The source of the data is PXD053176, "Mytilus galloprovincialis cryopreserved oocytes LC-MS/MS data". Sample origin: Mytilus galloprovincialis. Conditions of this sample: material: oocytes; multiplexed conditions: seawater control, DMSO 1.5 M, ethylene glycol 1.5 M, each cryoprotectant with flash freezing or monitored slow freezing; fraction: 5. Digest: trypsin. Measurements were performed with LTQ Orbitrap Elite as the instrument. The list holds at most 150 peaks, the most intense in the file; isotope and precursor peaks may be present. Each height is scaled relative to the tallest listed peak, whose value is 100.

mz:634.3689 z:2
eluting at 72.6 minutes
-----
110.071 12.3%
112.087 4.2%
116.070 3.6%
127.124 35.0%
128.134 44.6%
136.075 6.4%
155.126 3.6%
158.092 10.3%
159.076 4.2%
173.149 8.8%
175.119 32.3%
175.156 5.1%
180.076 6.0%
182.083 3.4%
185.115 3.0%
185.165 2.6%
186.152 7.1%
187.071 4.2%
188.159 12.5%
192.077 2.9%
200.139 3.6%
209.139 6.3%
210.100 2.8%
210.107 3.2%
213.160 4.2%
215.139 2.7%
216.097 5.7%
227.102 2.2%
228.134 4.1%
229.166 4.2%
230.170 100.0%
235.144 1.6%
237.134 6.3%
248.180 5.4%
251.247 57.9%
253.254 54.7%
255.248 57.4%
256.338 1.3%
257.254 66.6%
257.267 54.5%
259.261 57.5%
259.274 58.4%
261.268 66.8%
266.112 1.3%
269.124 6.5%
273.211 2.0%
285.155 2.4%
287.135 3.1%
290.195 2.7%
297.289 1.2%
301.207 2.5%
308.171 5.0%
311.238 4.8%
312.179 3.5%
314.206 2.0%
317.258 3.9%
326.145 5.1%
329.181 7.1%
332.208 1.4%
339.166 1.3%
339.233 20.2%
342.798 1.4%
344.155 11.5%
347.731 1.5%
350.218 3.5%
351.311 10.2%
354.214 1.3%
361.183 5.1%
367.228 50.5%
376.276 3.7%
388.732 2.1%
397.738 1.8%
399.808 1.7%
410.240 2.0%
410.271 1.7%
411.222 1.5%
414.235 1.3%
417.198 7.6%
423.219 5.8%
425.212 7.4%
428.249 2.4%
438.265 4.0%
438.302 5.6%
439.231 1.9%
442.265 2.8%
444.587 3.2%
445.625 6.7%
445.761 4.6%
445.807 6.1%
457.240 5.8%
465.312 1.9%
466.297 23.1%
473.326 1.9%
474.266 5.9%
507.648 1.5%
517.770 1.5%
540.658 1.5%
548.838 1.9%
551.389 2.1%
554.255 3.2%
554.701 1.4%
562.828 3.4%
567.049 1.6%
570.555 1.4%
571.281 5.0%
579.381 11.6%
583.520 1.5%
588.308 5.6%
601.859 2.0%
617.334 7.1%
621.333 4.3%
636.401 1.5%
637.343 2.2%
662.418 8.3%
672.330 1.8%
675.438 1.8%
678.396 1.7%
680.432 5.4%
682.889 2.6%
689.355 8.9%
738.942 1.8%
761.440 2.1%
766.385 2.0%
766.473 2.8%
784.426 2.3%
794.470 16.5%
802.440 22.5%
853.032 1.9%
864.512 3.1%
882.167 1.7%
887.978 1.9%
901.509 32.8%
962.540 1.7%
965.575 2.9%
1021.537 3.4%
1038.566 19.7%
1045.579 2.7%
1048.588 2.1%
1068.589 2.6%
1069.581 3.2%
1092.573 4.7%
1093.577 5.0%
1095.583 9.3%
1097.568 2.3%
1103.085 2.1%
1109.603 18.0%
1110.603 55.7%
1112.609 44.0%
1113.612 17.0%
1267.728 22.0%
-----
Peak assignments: y1 = 175.119, y3 = 361.183, y4 = 474.266, y5 = 588.308, y6 = 689.355, y7 = 802.440, y8 = 901.509, b1 = 367.228, b2 = 466.297, b3 = 579.381, b4 = 680.432, b5 = 794.470, b5 2+ = 397.738, y1-NH3 = 158.092, y2-NH3 = 287.135, y3-NH3 = 344.155, y4-NH3 = 457.240, y5-NH3 = 571.281, y6-NH3 = 672.330, y7-H2O = 784.426, b4-H2O = 662.418, b5-H2O 2+ = 388.732, a1 = 339.233, a2 = 438.302, a3 = 551.389, a5 = 766.473, prec = 1267.728, int(NLG) = 285.155, int(VLT) = 314.206, int(LTN) = 329.181, int(VLTN) = 428.249, int(LTNL) = 442.265, immonium H = 110.071, immonium R-NH3 = 112.087, tag ion = 230.170, tag reporter = 127.124, tag reporter = 128.134
Top hit: (tmt)-HVLTNLGER
P(correct): 99%
Other possibilities: none found
PTMs: a TMT 6/10/11-plex tag on the N-terminus
Molecular formula: C52[13C]4H95N16[15N]O16
Error: -1.2 ppm
Explained intensity: 36%
Neutral mass: 1266.723 Da